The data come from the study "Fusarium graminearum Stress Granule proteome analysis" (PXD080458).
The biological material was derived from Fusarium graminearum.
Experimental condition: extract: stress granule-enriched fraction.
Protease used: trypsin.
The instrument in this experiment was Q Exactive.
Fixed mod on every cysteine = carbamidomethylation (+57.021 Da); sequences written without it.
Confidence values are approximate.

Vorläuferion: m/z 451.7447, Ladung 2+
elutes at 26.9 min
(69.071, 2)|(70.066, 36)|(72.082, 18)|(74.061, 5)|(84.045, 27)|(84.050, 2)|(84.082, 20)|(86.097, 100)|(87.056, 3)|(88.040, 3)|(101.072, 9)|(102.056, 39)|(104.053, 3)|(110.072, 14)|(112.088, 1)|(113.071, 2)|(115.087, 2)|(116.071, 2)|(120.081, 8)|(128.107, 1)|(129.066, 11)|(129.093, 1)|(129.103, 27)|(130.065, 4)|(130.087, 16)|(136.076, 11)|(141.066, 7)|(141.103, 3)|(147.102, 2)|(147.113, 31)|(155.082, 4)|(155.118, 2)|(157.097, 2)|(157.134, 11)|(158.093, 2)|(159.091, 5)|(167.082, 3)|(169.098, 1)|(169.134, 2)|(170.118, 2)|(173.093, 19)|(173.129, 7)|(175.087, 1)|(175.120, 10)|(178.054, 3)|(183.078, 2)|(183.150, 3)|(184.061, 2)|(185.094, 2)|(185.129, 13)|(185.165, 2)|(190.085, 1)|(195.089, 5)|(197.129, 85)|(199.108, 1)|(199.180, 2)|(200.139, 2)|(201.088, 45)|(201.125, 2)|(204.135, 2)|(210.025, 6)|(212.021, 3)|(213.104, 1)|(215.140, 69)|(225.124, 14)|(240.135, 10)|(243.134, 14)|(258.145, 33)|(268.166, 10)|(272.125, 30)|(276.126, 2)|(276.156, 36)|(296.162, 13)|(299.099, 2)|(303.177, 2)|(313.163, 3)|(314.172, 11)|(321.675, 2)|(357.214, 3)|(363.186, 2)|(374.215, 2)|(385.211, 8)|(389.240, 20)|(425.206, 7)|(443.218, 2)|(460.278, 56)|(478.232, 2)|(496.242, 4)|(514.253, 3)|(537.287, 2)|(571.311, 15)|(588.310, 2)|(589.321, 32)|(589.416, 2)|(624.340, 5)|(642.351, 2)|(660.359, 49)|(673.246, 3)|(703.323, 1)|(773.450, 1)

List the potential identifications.
1. ELAEALEK | 0.99

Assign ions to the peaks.
84.045 [immonium E-18], 84.082 [immonium K-17], 86.097 [immonium L/I], 102.056 [a1], 129.103 [y1-18], 130.087 [y1-17], 147.113 [y1], 157.134 [internal LA-28], 173.093 [internal AE-28], 183.078 [internal AE-18], 185.129 [internal LA], 201.088 [internal AE], 215.140 [a2], 225.124 [b2-18], 243.134 [b2], 258.145 [y2-18], 272.125 [internal AEA], 276.156 [y2], 296.162 [b3-18], 314.172 [b3], 321.675 [y6-18(2+)], 385.211 [internal LAEA], 389.240 [y3], 425.206 [b4-18], 443.218 [b4], 460.278 [y4], 496.242 [b5-18], 514.253 [b5], 571.311 [y5-18], 589.321 [y5], 642.351 [y6-18], 660.359 [y6], 773.450 [y7]

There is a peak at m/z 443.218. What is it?
m/z 443.218 is assigned as b4, that is, the first 4 residues (ELAE), charge 1+.

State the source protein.
Tubulin gamma chain (FUG_LOCUS179017, A0A4E9D8T0, Gibberella zeae), residues 1194 to 1201.